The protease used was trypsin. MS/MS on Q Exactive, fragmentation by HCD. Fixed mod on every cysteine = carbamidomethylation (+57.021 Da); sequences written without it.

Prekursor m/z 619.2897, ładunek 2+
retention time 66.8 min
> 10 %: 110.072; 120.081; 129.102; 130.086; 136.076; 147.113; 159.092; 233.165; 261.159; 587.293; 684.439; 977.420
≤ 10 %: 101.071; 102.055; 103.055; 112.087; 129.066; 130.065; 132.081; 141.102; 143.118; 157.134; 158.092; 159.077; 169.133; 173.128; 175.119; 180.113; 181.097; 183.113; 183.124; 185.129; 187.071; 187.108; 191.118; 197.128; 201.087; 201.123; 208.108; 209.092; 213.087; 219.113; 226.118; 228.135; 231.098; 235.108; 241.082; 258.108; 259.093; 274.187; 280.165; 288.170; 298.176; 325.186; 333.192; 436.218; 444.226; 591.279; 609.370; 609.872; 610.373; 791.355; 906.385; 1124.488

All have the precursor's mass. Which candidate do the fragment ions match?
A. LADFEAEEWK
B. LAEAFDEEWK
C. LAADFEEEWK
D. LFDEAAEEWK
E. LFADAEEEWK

The answer is E, LFADAEEEWK.

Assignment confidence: near certain
Annotation: {"imm. F": 120.081, "a2": 233.165, "y8": 977.420, "y1-H2O": 129.102, "b2": 261.159, "imm. W": 159.092, "y1": 147.113, "y1-NH3": 130.086, "y7": 906.385, "y2": 333.192, "internal-AD": 187.071, "internal-FA": 219.113, "imm. E": 102.055, "internal-EE": 259.093, "internal-AE": 201.087, "internal-FA-CO": 191.118, "internal-AD-CO": 159.077, "y6": 791.355, "internal-EE-H2O": 241.082, "internal-ADA": 258.108, "y9": 1124.488, "y4": 591.279, "y3-H2O": 444.226, "internal-EE-CO": 231.098}